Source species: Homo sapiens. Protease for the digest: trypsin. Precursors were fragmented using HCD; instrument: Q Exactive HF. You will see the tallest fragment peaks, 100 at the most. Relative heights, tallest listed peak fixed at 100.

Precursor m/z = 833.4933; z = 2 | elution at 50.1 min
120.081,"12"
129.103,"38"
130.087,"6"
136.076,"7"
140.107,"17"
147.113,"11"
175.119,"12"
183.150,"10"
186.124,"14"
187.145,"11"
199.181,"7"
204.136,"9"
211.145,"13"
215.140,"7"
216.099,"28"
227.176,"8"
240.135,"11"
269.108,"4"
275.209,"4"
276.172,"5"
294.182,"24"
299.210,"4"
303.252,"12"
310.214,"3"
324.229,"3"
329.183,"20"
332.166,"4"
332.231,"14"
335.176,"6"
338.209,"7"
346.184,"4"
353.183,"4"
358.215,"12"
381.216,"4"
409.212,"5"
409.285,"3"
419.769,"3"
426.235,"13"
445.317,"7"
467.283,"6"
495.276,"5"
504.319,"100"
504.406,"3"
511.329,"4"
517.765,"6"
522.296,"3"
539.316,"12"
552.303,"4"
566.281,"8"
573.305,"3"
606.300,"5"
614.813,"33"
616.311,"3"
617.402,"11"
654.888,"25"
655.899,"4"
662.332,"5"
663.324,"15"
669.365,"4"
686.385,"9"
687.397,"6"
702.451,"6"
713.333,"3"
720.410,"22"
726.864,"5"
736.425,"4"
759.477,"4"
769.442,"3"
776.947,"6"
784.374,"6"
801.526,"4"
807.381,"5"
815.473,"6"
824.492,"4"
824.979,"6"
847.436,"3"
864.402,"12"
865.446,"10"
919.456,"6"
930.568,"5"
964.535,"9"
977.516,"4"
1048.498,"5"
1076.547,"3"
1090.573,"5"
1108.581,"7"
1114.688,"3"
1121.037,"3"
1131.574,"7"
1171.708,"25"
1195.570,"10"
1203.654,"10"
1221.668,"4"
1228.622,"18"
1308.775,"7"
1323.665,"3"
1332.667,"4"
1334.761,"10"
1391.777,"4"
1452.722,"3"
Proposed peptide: LLMHGK(+56.03)EVGSIIGKK (0.90)
Modifications: propionylation on K6
Molecular formula: C75H132N20O20S
Calculated monoisotopic mass: 1664.9647 Da
Mass error: +4.4 ppm
Intensity explained: 32%
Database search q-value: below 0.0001
Neutral mass: 1664.972 Da
Residues the ladder does not order: G9-S10
Labelled peaks: 129.10 y1-H2O; 130.09 y1-NH3; 147.11 y1; 199.18 a2; 227.18 b2; 275.21 y2; 299.21 int IGK; 332.23 y3; 358.22 b3; 445.32 y4; 467.28 a4; 495.28 b4; 552.30 b5; 654.89 y12^2; 687.40 b13-H2O^2; 702.45 y7; 720.41 y13^2; 736.43 b6; 776.95 y14^2; 801.53 y8; 824.49 precursor-H2O^2; 824.98 precursor-NH3^2; 930.57 y9; 964.54 b8; 1090.57 b10-H2O; 1108.58 b10; 1114.69 y10; 1171.71 y11; 1203.65 b11-H2O; 1221.67 b11; 1308.78 y12; 1334.76 b12; 1391.78 b13